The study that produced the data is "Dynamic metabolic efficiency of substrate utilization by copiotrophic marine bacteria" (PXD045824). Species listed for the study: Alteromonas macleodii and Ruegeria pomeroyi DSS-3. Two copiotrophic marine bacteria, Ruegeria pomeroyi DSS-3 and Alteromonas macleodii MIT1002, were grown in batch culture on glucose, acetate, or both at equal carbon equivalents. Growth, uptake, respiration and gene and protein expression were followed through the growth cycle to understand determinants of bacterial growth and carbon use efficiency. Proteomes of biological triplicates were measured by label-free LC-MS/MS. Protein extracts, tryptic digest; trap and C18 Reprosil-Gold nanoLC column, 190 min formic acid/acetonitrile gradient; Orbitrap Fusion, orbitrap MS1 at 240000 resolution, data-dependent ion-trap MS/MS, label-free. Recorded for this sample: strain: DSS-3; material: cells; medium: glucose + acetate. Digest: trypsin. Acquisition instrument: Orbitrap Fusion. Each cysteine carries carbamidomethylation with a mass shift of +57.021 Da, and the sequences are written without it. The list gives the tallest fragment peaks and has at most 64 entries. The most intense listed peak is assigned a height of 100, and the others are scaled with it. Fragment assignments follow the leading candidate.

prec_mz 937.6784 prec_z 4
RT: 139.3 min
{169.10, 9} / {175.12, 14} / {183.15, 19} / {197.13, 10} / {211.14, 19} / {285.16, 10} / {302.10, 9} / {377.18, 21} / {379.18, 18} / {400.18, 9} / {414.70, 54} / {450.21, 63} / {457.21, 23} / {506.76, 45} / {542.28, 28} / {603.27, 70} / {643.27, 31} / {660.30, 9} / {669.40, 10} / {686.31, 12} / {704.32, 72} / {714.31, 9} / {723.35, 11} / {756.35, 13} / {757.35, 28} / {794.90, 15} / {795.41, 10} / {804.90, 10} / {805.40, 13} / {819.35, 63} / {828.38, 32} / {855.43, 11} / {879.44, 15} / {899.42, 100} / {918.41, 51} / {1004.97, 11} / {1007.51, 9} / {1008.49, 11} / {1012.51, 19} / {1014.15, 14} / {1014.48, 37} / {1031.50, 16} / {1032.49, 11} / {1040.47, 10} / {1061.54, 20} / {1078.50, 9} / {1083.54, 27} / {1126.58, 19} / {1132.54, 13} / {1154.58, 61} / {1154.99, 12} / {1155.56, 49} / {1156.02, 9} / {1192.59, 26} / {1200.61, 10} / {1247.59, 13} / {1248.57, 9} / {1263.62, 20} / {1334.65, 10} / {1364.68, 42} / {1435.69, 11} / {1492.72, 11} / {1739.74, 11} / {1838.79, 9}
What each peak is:
377.18: y3
603.27: y5
704.32: y6
819.35: y7
918.41: y8
1031.50: y9
1132.54: y10
1247.59: y11
1739.74: y15
1838.79: y16
686.31: b6
757.35: b7
379.18: b7(2+)
828.38: b8
414.70: b8(2+)
899.42: b9
450.21: b9(2+)
1012.51: b10
506.76: b10(2+)
1083.54: b11
542.28: b11(2+)
1154.58: b12
1014.48: y9-NH3
1126.58: a12
169.10: internal AP
183.15: internal PI-CO
211.14: internal PI
285.16: internal AAAA
302.10: internal DAD
457.21: internal PIMD
643.27: internal PIMDAD
First choice: REEAEAAAALAAPIMDADIVDDDFDTLVDTPESRD
Probability: 0.90
Formula: C157H247N41O63S | Intensity explained: 68% | Bonds covered: 17 of 34 | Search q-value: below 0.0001 | Neutral mass: 3746.684 Da